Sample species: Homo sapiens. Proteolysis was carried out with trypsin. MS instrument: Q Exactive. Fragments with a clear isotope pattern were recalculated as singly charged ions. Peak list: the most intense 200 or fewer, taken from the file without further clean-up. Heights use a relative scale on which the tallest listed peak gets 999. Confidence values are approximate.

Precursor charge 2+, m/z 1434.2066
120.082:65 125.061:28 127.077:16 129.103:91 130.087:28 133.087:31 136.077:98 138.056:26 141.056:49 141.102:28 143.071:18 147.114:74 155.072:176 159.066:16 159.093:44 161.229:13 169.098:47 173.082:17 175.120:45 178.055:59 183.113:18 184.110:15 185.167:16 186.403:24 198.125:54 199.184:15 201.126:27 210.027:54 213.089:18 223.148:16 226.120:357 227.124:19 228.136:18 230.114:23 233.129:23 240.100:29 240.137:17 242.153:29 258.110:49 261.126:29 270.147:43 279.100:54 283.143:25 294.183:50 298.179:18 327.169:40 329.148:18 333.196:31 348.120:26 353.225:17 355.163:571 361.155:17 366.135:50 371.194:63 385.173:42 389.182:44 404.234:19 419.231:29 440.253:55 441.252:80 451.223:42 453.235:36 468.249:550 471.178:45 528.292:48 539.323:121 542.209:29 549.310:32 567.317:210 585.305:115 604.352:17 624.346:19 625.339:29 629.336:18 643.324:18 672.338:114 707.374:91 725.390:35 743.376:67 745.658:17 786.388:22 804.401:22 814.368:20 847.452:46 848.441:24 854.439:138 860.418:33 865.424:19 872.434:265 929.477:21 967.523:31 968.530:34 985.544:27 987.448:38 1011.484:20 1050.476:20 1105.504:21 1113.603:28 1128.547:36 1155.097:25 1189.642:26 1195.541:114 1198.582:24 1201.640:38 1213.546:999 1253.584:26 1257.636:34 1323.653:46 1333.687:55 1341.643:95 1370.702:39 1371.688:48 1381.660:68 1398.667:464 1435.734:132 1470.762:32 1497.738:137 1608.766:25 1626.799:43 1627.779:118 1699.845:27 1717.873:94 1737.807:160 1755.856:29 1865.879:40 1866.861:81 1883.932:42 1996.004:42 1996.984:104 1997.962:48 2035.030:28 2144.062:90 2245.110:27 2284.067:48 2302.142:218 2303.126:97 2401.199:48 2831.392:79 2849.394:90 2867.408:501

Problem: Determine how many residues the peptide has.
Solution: Length: 26 residues.

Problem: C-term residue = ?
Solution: That is lysine (K).

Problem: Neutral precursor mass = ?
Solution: (m/z − 1.00728) × 2 = 2866.399 Da.

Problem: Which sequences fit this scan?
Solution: PQELVGTFIQQEVGKPEDEASGSFFK, 99%

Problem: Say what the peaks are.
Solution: 120.08 -> imm. F, 129.10 -> y1-H2O+, 130.09 -> y1-NH3+, 147.11 -> y1+, 198.13 -> a2+, 226.12 -> b2+, 227.12 -> b2+ 13C, 230.11 -> internal QE-CO, 240.10 -> internal QE-H2O, 242.15 -> internal IQ, 258.11 -> internal QE, 294.18 -> y2+, 327.17 -> a3+, 355.16 -> b3+, 371.19 -> internal QEL, 419.23 -> internal GTFI, 440.25 -> a4+, 441.25 -> y3+, 451.22 -> b4-NH3+, 468.25 -> b4+, 471.18 -> internal PEDE, 539.32 -> a5+, 549.31 -> b5-H2O+, 567.32 -> b5+, 585.31 -> y5+, 624.35 -> b6+, 672.34 -> y6+, 707.37 -> b7-H2O+, 725.39 -> b7+, 743.38 -> y7+, 854.44 -> b8-H2O+, 967.52 -> b9-H2O+, 968.53 -> b9-H2O+ 13C, 985.54 -> b9+, 987.45 -> y9+, 1113.60 -> b10+, 1195.54 -> y11-H2O+, 1213.55 -> y11+, 1341.64 -> y12+, 1370.70 -> b12+, 1398.67 -> y13+, 1497.74 -> y14+, 1608.77 -> y15-H2O+, 1737.81 -> y16-NH3+, 1865.88 -> y17-NH3+, 1996.00 -> b18+

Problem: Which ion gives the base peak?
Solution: That's y11+ at m/z 1213.546, in other words the last 11 residues (PEDEASGSFFK), charge 1+.